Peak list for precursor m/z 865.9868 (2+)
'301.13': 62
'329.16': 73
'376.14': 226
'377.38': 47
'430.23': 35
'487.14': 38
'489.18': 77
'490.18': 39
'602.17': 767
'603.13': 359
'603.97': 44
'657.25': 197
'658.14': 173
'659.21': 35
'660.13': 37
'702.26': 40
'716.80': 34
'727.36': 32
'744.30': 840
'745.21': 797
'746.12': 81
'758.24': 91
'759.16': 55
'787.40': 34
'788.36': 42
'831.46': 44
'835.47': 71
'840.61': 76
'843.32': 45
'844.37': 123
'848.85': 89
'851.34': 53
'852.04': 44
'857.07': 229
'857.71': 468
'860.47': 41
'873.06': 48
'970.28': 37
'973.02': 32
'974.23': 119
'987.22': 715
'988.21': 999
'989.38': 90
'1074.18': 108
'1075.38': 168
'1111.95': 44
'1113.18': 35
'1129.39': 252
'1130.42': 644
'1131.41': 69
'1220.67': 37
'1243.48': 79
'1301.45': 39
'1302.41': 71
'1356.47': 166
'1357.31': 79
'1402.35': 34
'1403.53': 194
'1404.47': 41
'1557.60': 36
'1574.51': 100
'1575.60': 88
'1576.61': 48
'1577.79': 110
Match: [TMT6plex]-VTGDGVNDSPALK[TMT6plex]
Confidence: 0.99
Runners-up: none
Calculated mass: 1729.9616 Da; Precursor error: -1.5 ppm; Bonds covered: 10 of 12; Neutral mass: 1729.959 Da; Cleavage: one end was not made by the enzyme
Ions assigned: y5 (744.30), b4 (602.17), b8 (987.22), precursor-NH3++ (857.71), b4 M+1 (603.13), y9 (1129.39), precursor-H2O++ (857.07), y1 (376.14), y4 (657.25), a7 (844.37), b6 (758.24), y2 (489.18), b1 (329.16), a1 (301.13), b6 M+1 (759.16), y11 (1301.45), b3 (487.14), b8-NH3 (970.28), b5 (659.21), y5-NH3 (727.36)

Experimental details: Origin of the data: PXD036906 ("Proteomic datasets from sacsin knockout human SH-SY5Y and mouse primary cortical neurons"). Taxonomy: Mus musculus. The peptides come from proteins digested with trypsin. The experiment used CID for fragmentation. Expect fragment mass errors of up to 0.5 m/z.